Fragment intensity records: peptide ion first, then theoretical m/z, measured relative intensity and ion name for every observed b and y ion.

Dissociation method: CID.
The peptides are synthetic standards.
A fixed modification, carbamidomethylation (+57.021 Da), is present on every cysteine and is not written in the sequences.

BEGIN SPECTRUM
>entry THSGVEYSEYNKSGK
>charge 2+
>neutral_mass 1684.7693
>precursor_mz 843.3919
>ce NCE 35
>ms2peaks
239.114 : 8.0 b2
291.166 : 4.0 y3
326.146 : 2.0 b3
456.725 : 3.0 y8++
482.236 : 6.0 b5
533.304 : 4.0 y5
577.243 : 1.0 b10++
611.278 : 4.0 b6
696.367 : 10.0 y6
724.339 : 23.0 y13++
770.339 : 5.0 b14++
774.342 : 14.0 b7
792.868 : 9.0 y14++
825.410 : 100.0 y7
861.374 : 1.0 b8
912.442 : 12.0 y8
990.416 : 8.0 b9
1075.505 : 21.0 y9
1153.480 : 5.0 b10
1204.548 : 17.0 y10
1267.523 : 6.0 b11
1360.638 : 18.0 y12
1395.618 : 3.0 b12
1447.670 : 28.0 y13
END SPECTRUM

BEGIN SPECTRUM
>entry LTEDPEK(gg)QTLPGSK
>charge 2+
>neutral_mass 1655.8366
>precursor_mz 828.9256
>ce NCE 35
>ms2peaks
291.166 : 3.0 y3
388.219 : 100.0 y4
459.209 : 13.0 b4
486.777 : 3.0 y8++
501.303 : 11.0 y5
528.254 : 1.0 b8++
551.299 : 3.0 y9++
599.825 : 76.0 y10++
602.351 : 12.0 y6
657.338 : 19.0 y11++
683.846 : 1.0 b11++
685.304 : 7.0 b6
712.357 : 14.0 b12++
721.860 : 11.0 y12++
730.409 : 14.0 y7
755.873 : 4.0 b13++
772.384 : 43.0 y13++
927.442 : 12.0 b7
972.547 : 9.0 y8
1055.500 : 10.0 b8
1101.590 : 4.0 y9
1156.548 : 9.0 b9
1198.643 : 48.0 y10
1269.632 : 69.0 b10
1313.670 : 10.0 y11
1366.685 : 1.0 b11
1423.706 : 1.0 b12
1442.712 : 3.0 y12
1510.738 : 3.0 b13
END SPECTRUM

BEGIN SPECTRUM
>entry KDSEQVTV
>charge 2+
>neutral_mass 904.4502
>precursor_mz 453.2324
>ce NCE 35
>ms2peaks
219.134 : 58.1 y2
244.129 : 2.1 b2
318.202 : 10.8 y3
331.161 : 2.1 b3
344.169 : 4.3 b6++
394.693 : 100.0 b7++
446.261 : 7.5 y4
460.204 : 3.2 b4
588.262 : 16.1 b5
662.336 : 1.1 y6
687.331 : 98.9 b6
788.378 : 82.8 b7
END SPECTRUM

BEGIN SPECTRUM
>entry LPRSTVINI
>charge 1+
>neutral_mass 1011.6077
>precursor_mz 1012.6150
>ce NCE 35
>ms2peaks
367.245 : 2.0 b3
454.277 : 1.0 b4
555.325 : 1.0 b5
654.393 : 4.0 b6
767.477 : 9.0 b7
802.478 : 27.0 y7
881.520 : 21.0 b8
899.531 : 100.0 y8
END SPECTRUM

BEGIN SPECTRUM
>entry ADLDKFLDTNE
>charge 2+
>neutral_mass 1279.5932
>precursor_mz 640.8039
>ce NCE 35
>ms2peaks
262.103 : 15.0 y2
300.155 : 4.0 b3
345.676 : 3.0 b6++
363.151 : 14.0 y3
415.182 : 12.0 b4
433.716 : 1.0 y7++
459.732 : 2.0 b8++
478.178 : 47.0 y4
491.230 : 2.0 y8++
510.256 : 9.0 b9++
543.277 : 14.0 b5
547.772 : 21.0 y9++
567.277 : 50.0 b10++
591.262 : 18.0 y5
605.285 : 9.0 y10++
690.346 : 16.0 b6
738.330 : 18.0 y6
803.430 : 100.0 b7
866.425 : 8.0 y7
918.457 : 34.0 b8
981.452 : 12.0 y8
1019.504 : 20.0 b9
1094.536 : 6.0 y9
1133.547 : 17.0 b10
END SPECTRUM

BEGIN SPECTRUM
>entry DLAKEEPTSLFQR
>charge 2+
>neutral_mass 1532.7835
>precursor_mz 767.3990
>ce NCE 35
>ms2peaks
229.118 : 3.0 b2
300.155 : 5.0 b3
303.178 : 2.0 y2
424.735 : 1.0 y7++
428.250 : 4.0 b4
442.722 : 3.0 b8++
450.246 : 7.0 y3
486.238 : 1.0 b9++
489.256 : 1.0 y8++
542.780 : 1.0 b10++
553.777 : 3.0 y9++
557.293 : 16.0 b5
563.330 : 5.0 y4
616.314 : 2.0 b11++
617.825 : 42.0 y10++
650.362 : 9.0 y5
653.344 : 24.0 y11++
680.343 : 3.0 b12++
686.336 : 27.0 b6
709.886 : 84.0 y12++
751.410 : 8.0 y6
848.462 : 100.0 y7
884.436 : 3.0 b8
971.468 : 2.0 b9
977.505 : 61.0 y8
1084.552 : 5.0 b10
1106.548 : 71.0 y9
1231.620 : 2.0 b11
1234.643 : 7.0 y10
1305.680 : 3.0 y11
1359.679 : 5.0 b12
END SPECTRUM

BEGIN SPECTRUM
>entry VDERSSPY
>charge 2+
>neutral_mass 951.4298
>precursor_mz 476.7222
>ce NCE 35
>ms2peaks
182.081 : 3.0 y1
215.103 : 7.0 b2
279.134 : 73.0 y2
344.145 : 2.0 b3
366.166 : 5.0 y3
369.674 : 3.0 y6++
386.185 : 19.0 b7++
427.188 : 4.0 y7++
453.198 : 18.0 y4
500.246 : 7.0 b4
587.278 : 8.0 b5
609.299 : 5.0 y5
674.310 : 100.0 b6
738.342 : 21.0 y6
771.363 : 1.0 b7
853.369 : 10.0 y7
END SPECTRUM

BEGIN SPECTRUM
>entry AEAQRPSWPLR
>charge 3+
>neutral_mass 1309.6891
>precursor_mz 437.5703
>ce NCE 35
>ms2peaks
201.087 : 10.0 b2
272.124 : 1.0 b3
370.688 : 2.0 b7++
385.256 : 3.0 y3
456.264 : 2.0 y7++
463.728 : 2.0 b8++
520.293 : 6.0 y8++
556.284 : 100.0 b5
620.333 : 5.0 y10++
END SPECTRUM

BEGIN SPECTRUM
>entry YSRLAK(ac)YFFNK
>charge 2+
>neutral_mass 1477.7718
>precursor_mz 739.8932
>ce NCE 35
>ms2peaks
251.103 : 2.0 b2
261.156 : 13.0 y2
381.219 : 11.0 b6++
407.204 : 13.0 b3
408.224 : 34.0 y3
444.734 : 8.0 y6++
462.751 : 14.0 b7++
480.253 : 5.0 y7++
520.288 : 13.0 b4
536.285 : 13.0 b8++
536.795 : 7.0 y8++
555.293 : 32.0 y4
591.325 : 23.0 b5
609.819 : 21.0 b9++
614.846 : 12.0 y9++
658.362 : 13.0 y10++
666.840 : 18.0 b10++
718.356 : 47.0 y5
761.430 : 66.0 b6
888.461 : 23.0 y6
924.494 : 58.0 b7
959.499 : 10.0 y7
1071.562 : 100.0 b8
1072.583 : 23.0 y8
1218.631 : 96.0 b9
1315.716 : 2.0 y10
1332.674 : 40.0 b10
END SPECTRUM

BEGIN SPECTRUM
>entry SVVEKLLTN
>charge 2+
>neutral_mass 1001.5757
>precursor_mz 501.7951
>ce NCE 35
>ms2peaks
187.108 : 30.0 b2
234.108 : 23.0 y2
286.176 : 13.0 b3
328.703 : 2.0 b6++
347.193 : 5.0 y3
359.211 : 3.0 y6++
385.245 : 3.0 b7++
408.745 : 93.0 y7++
415.219 : 11.0 b4
435.768 : 3.0 b8++
458.279 : 4.0 y8++
460.277 : 7.0 y4
543.314 : 5.0 b5
588.372 : 19.0 y5
656.398 : 7.0 b6
717.414 : 37.0 y6
769.482 : 37.0 b7
816.483 : 100.0 y7
870.529 : 16.0 b8
END SPECTRUM

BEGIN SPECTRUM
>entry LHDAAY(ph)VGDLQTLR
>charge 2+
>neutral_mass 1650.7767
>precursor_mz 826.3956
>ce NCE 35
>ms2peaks
251.150 : 31.0 b2
288.203 : 5.0 y2
366.177 : 31.0 b3
389.251 : 16.0 y3
401.725 : 2.0 y7++
425.678 : 1.0 b7++
437.214 : 27.0 b4
451.259 : 1.0 y8++
454.189 : 3.0 b8++
508.251 : 32.0 b5
511.703 : 4.0 b9++
517.309 : 23.0 y4
568.245 : 27.0 b10++
572.774 : 2.0 y9++
608.292 : 2.0 y10++
630.393 : 73.0 y5
632.274 : 7.0 b11++
643.811 : 5.0 y11++
682.798 : 2.0 b12++
701.324 : 5.0 y12++
739.340 : 6.0 b13++
745.420 : 20.0 y6
751.281 : 67.0 b6
769.854 : 81.0 y13++
802.442 : 100.0 y7
850.349 : 68.0 b7
901.510 : 81.0 y8
907.371 : 17.0 b8
1022.398 : 50.0 b9
1135.482 : 28.0 b10
1144.540 : 69.0 y9
1215.577 : 69.0 y10
1263.541 : 17.0 b11
1286.614 : 63.0 y11
1364.588 : 4.0 b12
1401.641 : 100.0 y12
1477.672 : 9.0 b13
END SPECTRUM